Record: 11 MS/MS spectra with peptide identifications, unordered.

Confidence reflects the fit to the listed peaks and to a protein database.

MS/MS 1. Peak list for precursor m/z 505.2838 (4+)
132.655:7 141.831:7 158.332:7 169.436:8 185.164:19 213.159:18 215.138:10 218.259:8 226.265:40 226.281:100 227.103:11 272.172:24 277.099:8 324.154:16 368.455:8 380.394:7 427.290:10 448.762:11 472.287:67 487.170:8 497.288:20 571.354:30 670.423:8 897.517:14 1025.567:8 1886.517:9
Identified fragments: a2 185.164; b2 213.159; internal-LT 215.138; internal-PE 227.103; y2 272.172; internal-PPE 324.154; b4 427.290; y8++ 448.762; y4 472.287; y9++ 497.288; y5 571.354; y6 670.423
Candidate: VLLTLEDGPSPPEVVTVPR, probability 0.90
Formula: C91H152N22O29
Precursor mass error: -1.7 ppm
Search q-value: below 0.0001
Order not fixed by the main ion series: V1-L2, L3-T4, L5-S10, P12-E13, T16-V17, P18-R19

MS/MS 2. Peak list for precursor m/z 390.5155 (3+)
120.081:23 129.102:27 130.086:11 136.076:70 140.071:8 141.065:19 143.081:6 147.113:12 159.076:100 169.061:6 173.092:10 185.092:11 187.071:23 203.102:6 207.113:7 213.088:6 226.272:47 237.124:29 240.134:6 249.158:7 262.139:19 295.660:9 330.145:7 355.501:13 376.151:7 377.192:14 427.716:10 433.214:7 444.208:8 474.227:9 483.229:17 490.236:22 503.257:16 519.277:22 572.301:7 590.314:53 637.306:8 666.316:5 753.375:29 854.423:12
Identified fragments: y1-H2O 129.102; y1-NH3 130.086; Y immonium 136.076; y1 147.113; a2 159.076; b2-H2O 169.061; b2 187.071; y2 262.139; y5++ 295.660; y6++ 377.192; y7++ 427.716; internal-AEKD 444.208; y8-H2O++ 483.229; y4 519.277; y5-H2O 572.301; y5 590.314; y6 753.375; y7 854.423
Candidate: DAETYAEKDK, probability 0.99
Formula: C49H76N12O21
Precursor mass error: -0.1 ppm
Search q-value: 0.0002
Order not fixed by the main ion series: D1-A2, E7-K8

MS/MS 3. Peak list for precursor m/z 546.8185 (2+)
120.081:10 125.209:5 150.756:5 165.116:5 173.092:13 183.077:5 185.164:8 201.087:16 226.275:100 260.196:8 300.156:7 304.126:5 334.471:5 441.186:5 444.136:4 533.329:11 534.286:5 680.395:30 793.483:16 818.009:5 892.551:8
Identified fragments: F immonium 120.081; a2 173.092; b2-H2O 183.077; b2 201.087; y2 260.196; b3 300.156; y5 533.329; y6 680.395; y7 793.483; y8 892.551
Candidate: EAVIFSSVLK, probability 0.99
Formula: C51H85N11O15
Precursor mass error: -0.2 ppm
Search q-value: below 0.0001
Order not fixed by the main ion series: E1-A2, S6-V8, L9-K10

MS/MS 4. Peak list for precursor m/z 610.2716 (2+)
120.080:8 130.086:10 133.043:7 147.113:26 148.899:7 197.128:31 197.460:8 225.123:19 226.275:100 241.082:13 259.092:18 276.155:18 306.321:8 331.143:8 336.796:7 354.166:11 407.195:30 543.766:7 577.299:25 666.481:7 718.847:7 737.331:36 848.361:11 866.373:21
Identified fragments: y1-NH3 130.086; C(cam) immonium 133.043; y1 147.113; a2 197.128; b2 225.123; internal-EE-H2O 241.082; internal-EE 259.092; y2 276.155; internal-C[Carbamidomethyl]GL 331.143; b3 354.166; y3 407.195; y5 577.299; y6 737.331; y7-H2O 848.361; y7 866.373
Candidate: [Gln->pyro-Glu]-QLEEC[Carbamidomethyl]GLMEK, probability 0.99
Formula: C50H82N12O19S2
Precursor mass error: +2.1 ppm
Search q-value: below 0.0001
Order not fixed by the main ion series: Q1-L2, G6-L7

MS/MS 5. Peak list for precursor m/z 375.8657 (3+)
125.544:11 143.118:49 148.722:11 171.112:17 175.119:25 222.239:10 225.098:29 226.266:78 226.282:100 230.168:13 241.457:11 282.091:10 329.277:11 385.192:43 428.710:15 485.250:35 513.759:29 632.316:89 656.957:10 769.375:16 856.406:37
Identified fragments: internal-GL-CO 143.118; internal-GL 171.112; y1 175.119; internal-SH 225.098; y5++ 385.192; y6++ 428.710; y3 485.250; y8++ 513.759; y4 632.316; y5 769.375; y6 856.406
Candidate: VGLSHFFYR, probability 0.99
Formula: C55H76N14O12
Precursor mass error: -1.3 ppm
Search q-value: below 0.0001
Order not fixed by the main ion series: G2-L3, F7-Y8

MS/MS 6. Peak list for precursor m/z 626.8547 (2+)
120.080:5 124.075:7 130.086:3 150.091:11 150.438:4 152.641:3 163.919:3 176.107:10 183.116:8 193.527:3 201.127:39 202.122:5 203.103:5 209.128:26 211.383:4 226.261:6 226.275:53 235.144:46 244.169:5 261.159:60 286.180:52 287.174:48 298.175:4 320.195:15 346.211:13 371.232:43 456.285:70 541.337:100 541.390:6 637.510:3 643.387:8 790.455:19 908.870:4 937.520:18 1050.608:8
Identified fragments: F immonium 120.080; b2 203.103; b3-H2O 298.175; y5 643.387; y6 790.455; y7 937.520; y8 1050.608
Candidate: TTLFFINQLR, probability 0.90
Formula: C59H93N15O15
Precursor mass error: -2.2 ppm
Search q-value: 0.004
Order not fixed by the main ion series: I6-R10

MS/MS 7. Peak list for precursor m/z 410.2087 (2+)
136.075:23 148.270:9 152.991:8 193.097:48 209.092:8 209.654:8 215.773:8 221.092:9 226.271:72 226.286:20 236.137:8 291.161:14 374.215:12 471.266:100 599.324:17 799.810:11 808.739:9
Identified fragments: Y immonium 136.075; a2 193.097; b2 221.092; y5++ 236.137; y4 374.215; y5 471.266; y6 599.324
Candidate: GYQPAAGR, probability 0.90
Formula: C35H54N12O11
Precursor mass error: -0.8 ppm
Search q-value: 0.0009
Order not fixed by the main ion series: G1-Y2, A5-R8

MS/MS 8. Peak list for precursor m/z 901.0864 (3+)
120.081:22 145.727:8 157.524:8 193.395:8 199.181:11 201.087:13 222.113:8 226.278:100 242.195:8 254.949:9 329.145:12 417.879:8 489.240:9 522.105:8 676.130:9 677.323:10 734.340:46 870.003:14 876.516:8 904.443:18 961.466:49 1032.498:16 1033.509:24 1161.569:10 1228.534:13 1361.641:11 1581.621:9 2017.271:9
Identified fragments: F immonium 120.081; a2 199.181; internal-AE 201.087; internal-AEQ 329.145; y4 489.240; y6 677.323; y7 734.340; y9 904.443; y10 961.466; y11 1032.498; b10 1228.534
Candidate: LLYEC[Carbamidomethyl]APM[Oxidation]SFIAEQAGGLGSTGQER, probability 0.90
Formula: C115H181N31O40S2
Precursor mass error: -5.5 ppm
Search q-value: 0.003
Order not fixed by the main ion series: L1-F10, I11-Q14, G17-L18, S20-T21, G22-R25

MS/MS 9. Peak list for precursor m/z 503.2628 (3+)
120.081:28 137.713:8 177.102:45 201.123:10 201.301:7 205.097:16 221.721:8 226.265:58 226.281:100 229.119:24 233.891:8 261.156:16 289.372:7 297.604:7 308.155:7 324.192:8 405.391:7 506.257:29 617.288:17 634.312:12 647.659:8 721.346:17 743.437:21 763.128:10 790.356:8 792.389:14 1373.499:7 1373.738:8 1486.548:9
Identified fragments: F immonium 120.081; a2 177.102; b2 205.097; y2 261.156; y5 506.257; y6-NH3 617.288; y6 634.312; y7 721.346; y8 792.389
Candidate: GFVEVLAASQSSANK, probability 0.90
Formula: C65H106N18O23
Precursor mass error: -0.8 ppm
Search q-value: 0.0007
Order not fixed by the main ion series: G1-F2, V3-A7, S11-A13, N14-K15

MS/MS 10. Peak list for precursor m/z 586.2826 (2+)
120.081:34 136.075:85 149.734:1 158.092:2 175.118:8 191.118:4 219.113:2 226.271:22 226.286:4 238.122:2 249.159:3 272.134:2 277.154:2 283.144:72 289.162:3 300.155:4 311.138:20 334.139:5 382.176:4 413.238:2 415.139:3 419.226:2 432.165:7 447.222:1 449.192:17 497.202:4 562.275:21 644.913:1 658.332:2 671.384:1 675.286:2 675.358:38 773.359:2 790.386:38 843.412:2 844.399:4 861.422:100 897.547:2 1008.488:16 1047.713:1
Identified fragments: F immonium 120.081; Y immonium 136.075; y1-NH3 158.092; y1 175.118; internal-FA-CO 191.118; internal-FA 219.113; y2-NH3 272.134; a2 283.144; y2 289.162; internal-ADL 300.155; b2 311.138; internal-FAD 334.139; b3 382.176; internal-ADLI 413.238; y3-NH3 432.165; internal-FADL 447.222; y3 449.192; b4 497.202; y4 562.275; y5-NH3 658.332; y5 675.358; y6-NH3 773.359; y6 790.386; y7-H2O 843.412; y7-NH3 844.399; y7 861.422; y8 1008.488
Candidate: YFADLIC[Carbamidomethyl]NR, probability 0.99
Formula: C52H78N14O15S
Precursor mass error: +1.3 ppm
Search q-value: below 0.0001
Order not fixed by the main ion series: none

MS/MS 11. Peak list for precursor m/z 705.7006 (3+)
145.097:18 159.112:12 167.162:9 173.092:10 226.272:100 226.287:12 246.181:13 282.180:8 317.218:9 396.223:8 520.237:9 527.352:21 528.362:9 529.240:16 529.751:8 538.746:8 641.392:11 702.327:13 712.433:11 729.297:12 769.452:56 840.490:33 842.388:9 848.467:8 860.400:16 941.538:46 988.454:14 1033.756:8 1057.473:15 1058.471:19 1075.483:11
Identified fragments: internal-TA-CO 145.097; y3++ 159.112; internal-TA 173.092; y2 246.181; internal-PIA 282.180; y3 317.218; internal-ANPI 396.223; y5 527.352; b9-H2O++ 529.240; y6 641.392; b13++ 702.327; y7 712.433; b6-H2O 729.297; y8 769.452; y9 840.490; b7-H2O 842.388; b7 860.400; y10 941.538; b8 988.454; b9-H2O 1057.473; b9-NH3 1058.471; b9 1075.483
Candidate: EM[Oxidation]IHYGLQSVTAGANPIAVK, probability 0.99
Formula: C93H151N25O29S
Precursor mass error: -1.4 ppm
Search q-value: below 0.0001
Order not fixed by the main ion series: E1-L7, P16-I17, V19-K20

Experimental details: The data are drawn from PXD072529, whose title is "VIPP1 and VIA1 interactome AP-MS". The study covers Synechocystis sp. PCC 6803 and Chlamydomonas reinhardtii. Sample details: extract: co-immunoprecipitation eluate, in-gel trypsin digest. The peptides come from proteins digested with trypsin. MS2 fragmentation method: HCD.